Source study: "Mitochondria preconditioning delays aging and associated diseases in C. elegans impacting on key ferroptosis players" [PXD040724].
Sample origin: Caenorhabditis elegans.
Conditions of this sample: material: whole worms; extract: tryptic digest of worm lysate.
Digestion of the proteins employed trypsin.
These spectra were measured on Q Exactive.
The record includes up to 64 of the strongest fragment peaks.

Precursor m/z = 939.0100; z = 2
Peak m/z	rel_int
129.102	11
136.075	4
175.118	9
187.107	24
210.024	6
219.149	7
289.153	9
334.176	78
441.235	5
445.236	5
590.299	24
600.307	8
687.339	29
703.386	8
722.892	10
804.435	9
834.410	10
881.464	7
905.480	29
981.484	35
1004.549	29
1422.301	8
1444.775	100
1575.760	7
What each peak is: y1 +R = 175.12, y5 = 590.30, y6 +L = 703.39, y7 +T = 804.44, y8 +T = 905.48, y9 +V = 1004.55, y13 = 1444.78, y13++ = 722.89, b2 +SV = 187.11, b3 +F = 334.18, internal PETI = 441.24
Candidate: SVFVPETIVTTLPNGFR [99%]
Modifications: none
Elemental formula: C87H137N21O25
Backbone bonds with an ion: 9 of 16
Protein: Mitochondrial-processing peptidase subunit beta (mppb-1, Q23295)
Order taken from the database: S1-V2, P5-I8, P13-F16